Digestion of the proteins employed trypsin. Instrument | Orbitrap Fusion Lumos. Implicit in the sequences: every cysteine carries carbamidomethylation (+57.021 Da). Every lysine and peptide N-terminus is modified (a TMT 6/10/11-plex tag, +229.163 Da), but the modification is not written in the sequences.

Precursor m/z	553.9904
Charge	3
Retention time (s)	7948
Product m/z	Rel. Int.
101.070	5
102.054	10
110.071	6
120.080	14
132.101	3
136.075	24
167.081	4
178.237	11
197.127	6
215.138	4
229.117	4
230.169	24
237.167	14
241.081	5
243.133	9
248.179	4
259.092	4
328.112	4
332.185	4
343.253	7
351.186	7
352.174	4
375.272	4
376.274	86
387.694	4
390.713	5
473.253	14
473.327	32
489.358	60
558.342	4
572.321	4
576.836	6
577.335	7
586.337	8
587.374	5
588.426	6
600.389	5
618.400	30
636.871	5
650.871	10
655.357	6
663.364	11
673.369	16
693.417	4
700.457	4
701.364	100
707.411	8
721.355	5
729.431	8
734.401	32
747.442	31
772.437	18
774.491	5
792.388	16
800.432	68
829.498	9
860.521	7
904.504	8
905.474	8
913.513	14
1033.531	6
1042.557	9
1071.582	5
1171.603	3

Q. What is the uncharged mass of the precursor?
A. M = (m/z − 1.00728) × 3 = 1658.949 Da.

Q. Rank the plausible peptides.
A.
* ENIDVLEELK (almost certain)

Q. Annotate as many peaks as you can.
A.
imm. E: 102.054
int. LE-CO: 215.138
int. ID: 229.117
cleaved tag: 230.169
int. EE-H2O: 241.081
int. LE: 243.133
int. EE: 259.092
y1: 376.274
b2: 473.253
y2: 489.358
a3: 558.342
b3: 586.337
y3-H2O: 600.389
y3: 618.400
a4: 673.369
b4: 701.364
y4-H2O: 729.431
y4: 747.442
a5: 772.437
b5: 800.432
y5: 860.521
b6: 913.513
b7: 1042.557
b8: 1171.603

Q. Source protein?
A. 4-hydroxyphenylpyruvate dioxygenase (HPD, A0ABI7Z1G3), residues 312 to 321.

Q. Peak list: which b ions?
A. b2, b3, b4, b5, b6, b7 and b8.

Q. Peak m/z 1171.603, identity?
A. m/z 1171.603 corresponds to b8, i.e. the first 8 residues (ENIDVLEE), charge 1+.